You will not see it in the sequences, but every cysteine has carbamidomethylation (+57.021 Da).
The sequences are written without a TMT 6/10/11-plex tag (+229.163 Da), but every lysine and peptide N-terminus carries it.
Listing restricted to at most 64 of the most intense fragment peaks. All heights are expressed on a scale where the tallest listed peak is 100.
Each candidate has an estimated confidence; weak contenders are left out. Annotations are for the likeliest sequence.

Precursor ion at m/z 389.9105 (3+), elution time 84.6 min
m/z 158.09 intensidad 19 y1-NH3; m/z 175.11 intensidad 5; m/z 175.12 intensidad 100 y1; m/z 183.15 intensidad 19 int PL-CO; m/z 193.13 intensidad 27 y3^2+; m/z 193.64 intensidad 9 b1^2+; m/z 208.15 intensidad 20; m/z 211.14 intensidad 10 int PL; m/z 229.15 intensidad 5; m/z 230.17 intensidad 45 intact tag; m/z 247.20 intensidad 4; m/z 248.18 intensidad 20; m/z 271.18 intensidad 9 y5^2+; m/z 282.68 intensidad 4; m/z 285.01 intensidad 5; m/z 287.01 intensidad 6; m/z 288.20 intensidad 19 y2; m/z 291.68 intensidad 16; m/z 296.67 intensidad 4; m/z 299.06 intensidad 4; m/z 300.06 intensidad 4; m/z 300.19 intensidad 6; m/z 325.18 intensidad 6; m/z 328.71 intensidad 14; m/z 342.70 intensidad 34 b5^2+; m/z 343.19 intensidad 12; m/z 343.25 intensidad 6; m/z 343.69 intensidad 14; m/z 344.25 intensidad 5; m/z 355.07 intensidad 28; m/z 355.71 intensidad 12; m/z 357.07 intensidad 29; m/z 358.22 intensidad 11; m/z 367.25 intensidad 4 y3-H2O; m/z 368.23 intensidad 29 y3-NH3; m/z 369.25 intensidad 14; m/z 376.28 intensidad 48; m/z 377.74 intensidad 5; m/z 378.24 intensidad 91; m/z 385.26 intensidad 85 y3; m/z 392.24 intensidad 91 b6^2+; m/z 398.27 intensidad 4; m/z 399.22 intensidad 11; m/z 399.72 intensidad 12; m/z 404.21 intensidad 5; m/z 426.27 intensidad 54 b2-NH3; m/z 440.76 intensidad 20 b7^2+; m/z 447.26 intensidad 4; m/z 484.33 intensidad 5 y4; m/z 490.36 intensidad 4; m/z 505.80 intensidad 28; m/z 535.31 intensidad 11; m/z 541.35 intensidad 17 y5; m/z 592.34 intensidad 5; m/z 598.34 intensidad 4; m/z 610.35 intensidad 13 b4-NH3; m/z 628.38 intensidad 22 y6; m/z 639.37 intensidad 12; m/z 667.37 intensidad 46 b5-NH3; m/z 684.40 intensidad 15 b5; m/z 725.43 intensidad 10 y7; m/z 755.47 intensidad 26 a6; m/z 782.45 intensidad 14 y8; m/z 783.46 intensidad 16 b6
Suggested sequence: RGPSGVPLR
Probability: 0.99
Modifications: only the fixed ones | Formula: C48[13C]4H91N16[15N]O13 | Bond coverage: 8 of 8 | Taxon: Homo sapiens | Termini: one end was not made by the enzyme | Residues whose order the peaks leave open: none

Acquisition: organism=Homo sapiens. Conditions of this sample: material: lung tissue; clinical group: never-smoker lung adenocarcinoma without EGFR or ALK alteration; extract: tryptic peptides, high-pH reversed-phase fraction, global proteome; fraction: 15. Digestion: trypsin. Run on Q Exactive, fragmented with HCD.